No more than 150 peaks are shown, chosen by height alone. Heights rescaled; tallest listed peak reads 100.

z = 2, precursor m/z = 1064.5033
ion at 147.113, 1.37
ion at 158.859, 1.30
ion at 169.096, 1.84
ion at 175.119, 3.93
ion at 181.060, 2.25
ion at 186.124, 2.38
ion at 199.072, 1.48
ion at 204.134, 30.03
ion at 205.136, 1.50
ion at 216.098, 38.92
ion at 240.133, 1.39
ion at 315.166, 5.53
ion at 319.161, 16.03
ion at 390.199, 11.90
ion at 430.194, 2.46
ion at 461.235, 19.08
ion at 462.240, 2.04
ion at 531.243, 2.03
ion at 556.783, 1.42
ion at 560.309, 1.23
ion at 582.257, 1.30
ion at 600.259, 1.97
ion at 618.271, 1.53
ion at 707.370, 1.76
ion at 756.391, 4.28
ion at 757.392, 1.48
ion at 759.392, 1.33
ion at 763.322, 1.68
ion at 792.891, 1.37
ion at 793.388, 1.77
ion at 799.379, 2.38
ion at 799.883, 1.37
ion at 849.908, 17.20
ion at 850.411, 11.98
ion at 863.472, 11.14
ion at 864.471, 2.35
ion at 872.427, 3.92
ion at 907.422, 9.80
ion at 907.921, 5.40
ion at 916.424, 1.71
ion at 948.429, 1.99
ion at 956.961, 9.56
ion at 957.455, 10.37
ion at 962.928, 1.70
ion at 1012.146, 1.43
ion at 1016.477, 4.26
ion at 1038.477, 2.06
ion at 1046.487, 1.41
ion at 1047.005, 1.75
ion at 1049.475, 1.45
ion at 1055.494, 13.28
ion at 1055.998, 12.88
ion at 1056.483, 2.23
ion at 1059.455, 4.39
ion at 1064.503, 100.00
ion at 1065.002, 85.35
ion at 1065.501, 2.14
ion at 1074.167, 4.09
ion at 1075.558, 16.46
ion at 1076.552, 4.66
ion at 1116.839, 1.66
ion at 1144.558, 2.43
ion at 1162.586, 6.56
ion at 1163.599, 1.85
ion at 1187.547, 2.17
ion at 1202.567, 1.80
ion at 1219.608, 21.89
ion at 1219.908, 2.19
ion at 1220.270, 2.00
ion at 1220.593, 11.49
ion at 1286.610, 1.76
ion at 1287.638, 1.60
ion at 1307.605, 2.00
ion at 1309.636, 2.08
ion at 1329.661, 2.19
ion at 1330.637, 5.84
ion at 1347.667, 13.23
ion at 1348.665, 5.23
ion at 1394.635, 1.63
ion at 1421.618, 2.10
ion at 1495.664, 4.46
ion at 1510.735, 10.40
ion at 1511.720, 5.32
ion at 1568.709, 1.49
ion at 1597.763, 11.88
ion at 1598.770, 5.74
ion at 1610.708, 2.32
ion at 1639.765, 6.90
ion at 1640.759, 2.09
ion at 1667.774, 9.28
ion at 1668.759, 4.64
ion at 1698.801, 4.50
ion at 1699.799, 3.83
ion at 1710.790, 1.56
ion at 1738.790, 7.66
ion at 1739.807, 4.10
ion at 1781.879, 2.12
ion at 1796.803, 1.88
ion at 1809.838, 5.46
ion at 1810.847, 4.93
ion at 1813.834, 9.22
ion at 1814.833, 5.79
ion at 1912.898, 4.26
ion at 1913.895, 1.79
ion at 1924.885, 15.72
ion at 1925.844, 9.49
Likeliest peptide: SQVDTSYQGSPDRFVAADGK (confidence 99%)
Formula: C90H138N26O34
Calculated mass: 2126.9869 Da
Precursor error: +2.4 ppm
Bonds covered: 17 of 19
Protein match: SsuA/THI5-like domain-containing protein (FRAAL0148, Q0RUB6)
Location: 170-189
Species: Frankia alni
Neutral mass: 2126.992 Da
Stretches of unproven order: S1-Q2, P11-D12
What each peak is: 147.11 = y1 +K, 204.13 = y2 +G, 319.16 = y3 +D, 390.20 = y4 +A, 461.24 = y5 +A, 560.31 = y6 +V, 707.37 = y7 +F, 863.47 = y8 +R, 1075.56 = y10 +PD, 1162.59 = y11 +S, 1219.61 = y12 +G, 1347.67 = y13 +Q, 1510.74 = y14 +Y, 1597.76 = y15 +S, 799.38 = y15^2, 1698.80 = y16 +T, 849.91 = y16^2, 1813.83 = y17 +D, 907.42 = y17^2, 1912.90 = y18 +V, 956.96 = y18^2, 216.10 = b2 +SQ, 315.17 = b3 +V, 430.19 = b4 +D, 531.24 = b5 +T, 618.27 = b6 +S, 1421.62 = b13, 1568.71 = b14 +F, 1667.77 = b15 +V, 1738.79 = b16 +A, 1809.84 = b17 +A, 1924.89 = b18 +D, 962.93 = b18^2, 186.12 = y2-H2O, 1144.56 = y11-H2O, 1202.57 = y12-NH3, 1329.66 = y13-H2O, 1330.64 = y13-NH3, 1796.80 = y17-NH3, 948.43 = y18-NH3^2, 199.07 = b2-NH3, 600.26 = b6-H2O, 763.32 = b7-H2O, 1639.77 = a15, 1055.49 = prec-H2O^2, 1064.50 = prec^2, 205.14 = y2 isotope, 462.24 = y5 isotope, 799.88 = y15^2 isotope, 850.41 = y16^2 isotope, 864.47 = y8 isotope, 907.92 = y17^2 isotope, 957.46 = y18^2 isotope, 1056.00 = prec-H2O^2 isotope, 1065.00 = prec^2 isotope, 1065.50 = prec^2 2nd isotope, 1076.55 = y10 isotope, 1163.60 = y11 isotope, 1348.67 = y13 isotope, 1598.77 = y15 isotope, 1640.76 = a15 isotope, 1699.80 = y16 isotope, 1739.81 = b16 isotope, 1810.85 = b17 isotope, 1814.83 = y17 isotope, 1913.90 = y18 isotope

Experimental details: In terms of species, the sample is from Frankia alni ACN14a. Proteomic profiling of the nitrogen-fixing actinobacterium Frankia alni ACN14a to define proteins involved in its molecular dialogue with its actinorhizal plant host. Experimental condition: strain: ACN14a. Digest: trypsin. The spectra were recorded on Q Exactive.